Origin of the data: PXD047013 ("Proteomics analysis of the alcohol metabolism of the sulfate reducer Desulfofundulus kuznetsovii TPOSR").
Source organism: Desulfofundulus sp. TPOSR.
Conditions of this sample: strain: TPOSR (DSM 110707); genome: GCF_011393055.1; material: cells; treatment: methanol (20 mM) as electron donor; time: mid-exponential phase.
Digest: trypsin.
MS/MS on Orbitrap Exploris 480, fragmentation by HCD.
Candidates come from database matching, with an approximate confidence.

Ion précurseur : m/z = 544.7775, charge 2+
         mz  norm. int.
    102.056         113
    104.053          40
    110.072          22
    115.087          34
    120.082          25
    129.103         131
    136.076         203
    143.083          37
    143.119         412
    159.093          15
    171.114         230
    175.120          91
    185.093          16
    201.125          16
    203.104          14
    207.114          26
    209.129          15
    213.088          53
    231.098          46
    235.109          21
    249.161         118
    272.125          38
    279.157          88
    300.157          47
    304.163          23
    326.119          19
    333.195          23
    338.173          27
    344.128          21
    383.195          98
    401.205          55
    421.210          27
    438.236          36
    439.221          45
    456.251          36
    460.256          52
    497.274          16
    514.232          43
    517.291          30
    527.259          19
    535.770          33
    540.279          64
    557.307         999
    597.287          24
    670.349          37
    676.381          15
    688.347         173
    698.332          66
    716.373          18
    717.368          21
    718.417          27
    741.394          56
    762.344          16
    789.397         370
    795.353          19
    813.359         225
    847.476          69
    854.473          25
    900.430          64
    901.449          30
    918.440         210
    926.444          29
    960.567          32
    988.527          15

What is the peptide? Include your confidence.
GLETMPGVER
Assignment confidence: 99%

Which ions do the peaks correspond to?
E immonium 102.06, M immonium 104.05, a2 143.12, b2 171.11, y1 175.12, internal ET-CO 203.10, internal ET-H2O 213.09, internal ET 231.10, y5 2+ 279.16, b3 300.16, y2 304.16, b4-H2O 383.20, b4 401.21, y4 460.26, b5-H2O 514.23, prec-H2O 2+ 535.77, y5-NH3 540.28, y5 557.31, y6 688.35, y7 789.40, y8-H2O 900.43, y8 918.44

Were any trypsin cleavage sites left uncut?
No missed cleavages.